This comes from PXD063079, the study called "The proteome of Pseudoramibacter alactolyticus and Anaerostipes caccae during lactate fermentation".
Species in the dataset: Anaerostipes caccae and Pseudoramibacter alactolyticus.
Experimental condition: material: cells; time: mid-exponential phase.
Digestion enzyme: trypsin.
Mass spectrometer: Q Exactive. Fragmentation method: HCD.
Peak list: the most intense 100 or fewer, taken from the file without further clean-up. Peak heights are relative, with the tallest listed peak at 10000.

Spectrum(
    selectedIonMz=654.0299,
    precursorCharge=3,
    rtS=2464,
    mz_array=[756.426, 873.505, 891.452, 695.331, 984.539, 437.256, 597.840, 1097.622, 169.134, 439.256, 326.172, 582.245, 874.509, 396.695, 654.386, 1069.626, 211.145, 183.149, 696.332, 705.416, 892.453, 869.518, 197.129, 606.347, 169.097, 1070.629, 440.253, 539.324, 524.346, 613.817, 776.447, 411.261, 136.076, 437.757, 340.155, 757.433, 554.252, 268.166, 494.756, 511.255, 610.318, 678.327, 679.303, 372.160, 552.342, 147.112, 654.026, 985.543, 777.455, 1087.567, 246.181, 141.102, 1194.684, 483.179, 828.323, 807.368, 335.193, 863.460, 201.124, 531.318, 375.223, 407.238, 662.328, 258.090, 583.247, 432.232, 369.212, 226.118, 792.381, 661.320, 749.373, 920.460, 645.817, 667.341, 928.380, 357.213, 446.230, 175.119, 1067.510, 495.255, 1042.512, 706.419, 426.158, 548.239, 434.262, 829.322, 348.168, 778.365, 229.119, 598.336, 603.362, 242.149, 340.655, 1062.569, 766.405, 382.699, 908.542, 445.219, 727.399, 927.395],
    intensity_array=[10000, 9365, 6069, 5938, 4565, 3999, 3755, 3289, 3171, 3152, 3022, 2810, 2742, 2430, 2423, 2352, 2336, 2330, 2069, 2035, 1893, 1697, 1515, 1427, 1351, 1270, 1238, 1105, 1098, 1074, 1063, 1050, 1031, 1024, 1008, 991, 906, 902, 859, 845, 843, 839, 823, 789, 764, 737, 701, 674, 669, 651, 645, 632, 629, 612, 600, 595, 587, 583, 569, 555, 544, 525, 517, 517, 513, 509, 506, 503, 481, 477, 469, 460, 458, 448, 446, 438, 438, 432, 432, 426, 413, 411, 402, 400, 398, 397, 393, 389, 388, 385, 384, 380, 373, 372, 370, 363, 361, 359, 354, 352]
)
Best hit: C[Carbamidomethyl]QHGVIPVPVPAVTAVTSK
Match confidence: 0.99
Elemental formula: C87H146N24O25S | Monoisotopic mass: 1959.0612 Da | Mass error: +3.4 ppm | Protein match: Pyridinium-3,5-bisthiocarboxylic acid mononucleotide nickel insertion protein (larC, B0MEE6) | Protein positions: 188-206 | Protein's organism: Anaerostipes caccae | Measured neutral mass: 1959.068 Da
Matched peaks:
m/z 147.112: y1 +K
m/z 335.193: y3 +TS
m/z 434.262: y4 +V
m/z 606.347: y6 +TA
m/z 705.416: y7 +V
m/z 776.447: y8 +A
m/z 873.505: y9 +P
m/z 437.256: y9^2+
m/z 1069.626: y11 +PV
m/z 426.158: b3 +C[Carbamidomethyl]QH
m/z 483.179: b4 +G
m/z 582.245: b5 +V
m/z 695.331: b6 +I
m/z 348.168: b6^2+
m/z 792.381: b7 +P
m/z 396.695: b7^2+
m/z 891.452: b8 +V
m/z 446.230: b8^2+
m/z 494.756: b9^2+ +P
m/z 1087.567: b10 +V
m/z 554.252: a5
m/z 863.460: a8
m/z 654.026: precursor^3+
m/z 268.166: internal VPA
m/z 369.212: internal PAVT
m/z 407.238: internal HGVI
m/z 440.253: internal PAVTA
m/z 437.757: y9^2+ isotope
m/z 495.255: b9^2+ isotope
m/z 583.247: b5 isotope
m/z 696.332: b6 isotope
m/z 706.419: y7 isotope
m/z 777.455: y8 isotope
m/z 874.509: y9 isotope
m/z 892.453: b8 isotope
m/z 1070.629: y11 isotope